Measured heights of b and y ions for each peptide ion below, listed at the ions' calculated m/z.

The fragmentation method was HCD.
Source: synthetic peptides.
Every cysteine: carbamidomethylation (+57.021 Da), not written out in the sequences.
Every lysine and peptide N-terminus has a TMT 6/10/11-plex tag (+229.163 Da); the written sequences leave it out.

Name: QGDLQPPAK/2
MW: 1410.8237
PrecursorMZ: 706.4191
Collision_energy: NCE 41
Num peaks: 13
358.229 140 b1+
376.276 160 y1+
415.250 50 b2+
447.313 60 y2+
530.277 809 b3+
544.366 340 y3+
641.418 999 y4+
643.361 240 b4+
769.477 20 y5+
771.420 400 b5+
868.473 20 b6+
882.561 30 y6+
1054.609 20 y8+

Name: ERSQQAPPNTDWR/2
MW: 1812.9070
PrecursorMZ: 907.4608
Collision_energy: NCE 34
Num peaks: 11
175.119 88 y1+
361.198 999 y2+
515.314 15 b2+
727.365 59 b11++
728.358 73 y12++
858.463 29 b5+
885.421 88 y7+
929.500 59 b6+
956.458 15 y8+
1453.723 162 b11+
1455.709 44 y12+

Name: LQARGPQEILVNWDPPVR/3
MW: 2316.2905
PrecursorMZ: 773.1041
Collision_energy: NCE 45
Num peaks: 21
175.119 250 y1+
274.187 20 y2+
343.254 80 b1+
349.729 20 b4++
371.240 80 y3+
426.766 20 b6++
468.293 999 y4+
471.313 80 b2+
490.796 40 b7++
542.350 60 b3+
555.317 310 b8++
611.859 120 b9++
668.401 80 b10++
698.451 20 b4+
717.935 20 b11++
774.957 20 b12++
852.525 10 b6+
925.510 20 b14++
980.584 10 b7+
1109.626 70 b8+
1222.711 20 b9+